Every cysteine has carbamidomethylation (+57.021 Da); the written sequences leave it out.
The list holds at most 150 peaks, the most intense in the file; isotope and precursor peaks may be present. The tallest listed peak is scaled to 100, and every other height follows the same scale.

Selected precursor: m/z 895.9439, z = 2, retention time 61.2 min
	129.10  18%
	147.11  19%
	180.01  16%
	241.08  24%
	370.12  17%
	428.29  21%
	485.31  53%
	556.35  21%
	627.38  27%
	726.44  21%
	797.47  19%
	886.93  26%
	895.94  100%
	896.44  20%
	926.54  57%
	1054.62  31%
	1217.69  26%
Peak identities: 129.10 -> y1-H2O+ | 147.11 -> y1+ | 241.08 -> b2-H2O+ | 370.12 -> b3-H2O+ | 428.29 -> y4+ | 485.31 -> y5+ | 556.35 -> y6+ | 627.38 -> y7+ | 726.44 -> y8+ | 797.47 -> y9+ | 886.93 -> parent-H2O++ | 895.94 -> parent++ | 896.44 -> parent++ 13C | 926.54 -> y10+ | 1054.62 -> y11+ | 1217.69 -> y12+
Likeliest peptide: EEEADYKEAVAAGPAIK
Match probability: 99%
Also possible: -
Modifications: none
Chemical formula: C78H123N19O29
Precursor mass error: -0.1 ppm
Bonds covered: 10 of 16
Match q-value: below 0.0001
Species: Chlamydomonas reinhardtii
Neutral mass: 1789.873 Da
Stretches of unproven order: E1-D5, P14-I16

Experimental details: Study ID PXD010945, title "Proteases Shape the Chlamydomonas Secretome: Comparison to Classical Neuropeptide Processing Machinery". In terms of species, the sample is from Chlamydomonas reinhardtii. Conditions of this sample: material: soluble secretome of mating gametes; extract: SDS-PAGE gel slice, tryptic digest. Proteins were subjected to digestion with trypsin. Spectra were acquired on Orbitrap Fusion.